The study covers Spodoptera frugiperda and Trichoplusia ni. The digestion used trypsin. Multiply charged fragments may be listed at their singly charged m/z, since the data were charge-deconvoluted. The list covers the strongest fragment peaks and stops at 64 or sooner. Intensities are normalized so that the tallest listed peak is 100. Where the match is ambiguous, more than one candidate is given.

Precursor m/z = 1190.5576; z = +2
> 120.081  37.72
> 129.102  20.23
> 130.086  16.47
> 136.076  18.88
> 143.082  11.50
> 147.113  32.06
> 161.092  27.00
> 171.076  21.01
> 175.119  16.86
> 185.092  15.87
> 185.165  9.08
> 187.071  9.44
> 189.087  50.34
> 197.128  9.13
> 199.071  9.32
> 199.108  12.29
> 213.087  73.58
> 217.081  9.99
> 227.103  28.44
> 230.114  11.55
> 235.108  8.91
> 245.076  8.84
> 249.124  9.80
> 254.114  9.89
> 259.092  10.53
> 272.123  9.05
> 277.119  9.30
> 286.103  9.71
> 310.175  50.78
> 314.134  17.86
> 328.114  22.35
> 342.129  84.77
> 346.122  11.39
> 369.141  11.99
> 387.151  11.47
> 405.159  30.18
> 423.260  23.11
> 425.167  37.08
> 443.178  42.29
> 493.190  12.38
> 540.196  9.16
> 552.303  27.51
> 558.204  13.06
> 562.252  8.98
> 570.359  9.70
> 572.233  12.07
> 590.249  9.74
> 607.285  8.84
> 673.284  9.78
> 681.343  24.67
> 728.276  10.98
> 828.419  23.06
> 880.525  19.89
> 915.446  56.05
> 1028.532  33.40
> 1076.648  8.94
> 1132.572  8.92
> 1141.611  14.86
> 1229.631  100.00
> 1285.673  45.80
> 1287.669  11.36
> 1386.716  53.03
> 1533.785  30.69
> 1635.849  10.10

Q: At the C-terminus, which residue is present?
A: It is lysine (K).

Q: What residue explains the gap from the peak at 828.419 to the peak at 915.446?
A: The gap amounts to 87.027; the matching residue is serine (S) at residue mass 87.032.

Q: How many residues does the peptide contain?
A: Its length is 21 residues.

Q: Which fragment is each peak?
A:
* 147.11 = y(1) +K
* 310.18 = y(2) +Y
* 423.26 = y(3) +L
* 552.30 = y(4) +E
* 681.34 = y(5) +E
* 828.42 = y(6) +F
* 915.45 = y(7) +S
* 1028.53 = y(8) +L
* 1141.61 = y(9) +L
* 1285.67 = y(11) +GS
* 1386.72 = y(12) +T
* 1533.79 = y(13) +F
* 189.09 = b(2) +TS
* 405.16 = b(4) +TD
* 129.10 = y(1)-H2O
* 130.09 = y(1)-NH3
* 171.08 = b(2)-H2O
* 272.12 = b(3)-H2O
* 387.15 = b(4)-H2O
* 728.28 = b(7)-H2O
* 161.09 = a(2)
* 185.09 = internal DP-CO
* 199.07 = internal TD-H2O
* 213.09 = internal DP
* 217.08 = internal TD
* 235.11 = internal SF
* 245.08 = internal DE
* 249.12 = internal TF
* 259.09 = internal EE
* 277.12 = internal FE
* 314.13 = internal TDP
* 328.11 = internal DPD
* 342.13 = internal PDE
* 346.12 = internal DET
* 443.18 = internal PDET
* 493.19 = internal DETF
* 590.25 = internal PDETF
* 120.08 = immonium F
* 136.08 = immonium Y

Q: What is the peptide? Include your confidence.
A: TSTDPDETFTGSLLSFEELYK (confident)

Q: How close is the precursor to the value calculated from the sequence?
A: Computed m/z 1190.5576, giving 0.0 ppm error.

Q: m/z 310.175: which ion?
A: The ion y(2) gives the peak at m/z 310.175; it corresponds to the last 2 residues (YK), charge 1+.